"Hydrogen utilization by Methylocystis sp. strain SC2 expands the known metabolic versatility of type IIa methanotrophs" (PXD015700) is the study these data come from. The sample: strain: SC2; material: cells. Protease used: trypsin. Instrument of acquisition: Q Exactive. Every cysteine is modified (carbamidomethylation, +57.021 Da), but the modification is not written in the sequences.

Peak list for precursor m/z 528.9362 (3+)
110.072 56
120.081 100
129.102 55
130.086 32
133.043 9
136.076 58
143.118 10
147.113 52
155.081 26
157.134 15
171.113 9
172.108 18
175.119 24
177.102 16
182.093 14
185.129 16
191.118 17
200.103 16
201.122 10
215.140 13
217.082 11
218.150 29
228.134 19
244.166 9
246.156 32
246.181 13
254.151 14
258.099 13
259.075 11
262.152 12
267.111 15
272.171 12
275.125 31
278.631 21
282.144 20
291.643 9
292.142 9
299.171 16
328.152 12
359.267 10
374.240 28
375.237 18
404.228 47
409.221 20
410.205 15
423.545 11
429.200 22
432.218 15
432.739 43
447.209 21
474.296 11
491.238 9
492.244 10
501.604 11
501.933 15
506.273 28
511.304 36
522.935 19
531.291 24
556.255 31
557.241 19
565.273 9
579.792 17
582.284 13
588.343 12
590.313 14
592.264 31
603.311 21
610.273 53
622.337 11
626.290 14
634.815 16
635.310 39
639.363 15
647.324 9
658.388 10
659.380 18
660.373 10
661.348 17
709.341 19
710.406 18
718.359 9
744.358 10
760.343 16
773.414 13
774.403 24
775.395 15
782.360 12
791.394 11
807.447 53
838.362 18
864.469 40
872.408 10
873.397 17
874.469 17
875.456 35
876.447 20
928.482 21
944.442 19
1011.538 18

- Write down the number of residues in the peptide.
  Length: 15 residues.

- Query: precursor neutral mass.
  Using (m/z − 1.00728) × 3, the mass is 1583.787 Da.

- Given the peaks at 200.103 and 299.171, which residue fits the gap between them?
  Between the peaks lies a gap of 99.068, matching valine (V), for which the residue mass is 99.068.

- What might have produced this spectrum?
  1. QAVQM[+15.9949]FGPAQHGVAK: 99%

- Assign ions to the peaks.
  110.072 imm. H | 120.081 imm. F | 129.102 y1-H2O | 130.086 y1-NH3 | 143.118 AV-CO internal | 147.113 y1 | 155.081 GP internal | 171.113 AV internal | 172.108 a2 | 182.093 b2-H2O | 200.103 b2 | 201.122 y2-NH3 | 218.150 y2 | 228.134 VQ internal | 282.144 b3-NH3 | 299.171 b3 | 374.240 y4 | 404.228 y8++ | 409.221 b4-H2O | 410.205 b4-NH3 | 432.739 y9++ | 491.238 PAQHG internal | 506.273 y10++ | 511.304 y5 | 522.935 prec-H2O+++ | 556.255 b5-H2O | 557.241 b5-NH3 | 579.792 y11++ | 622.337 y6-NH3 | 635.310 y12-NH3++ | 639.363 y6 | 760.343 b7-H2O | 807.447 y8 | 864.469 y9 | 1011.538 y10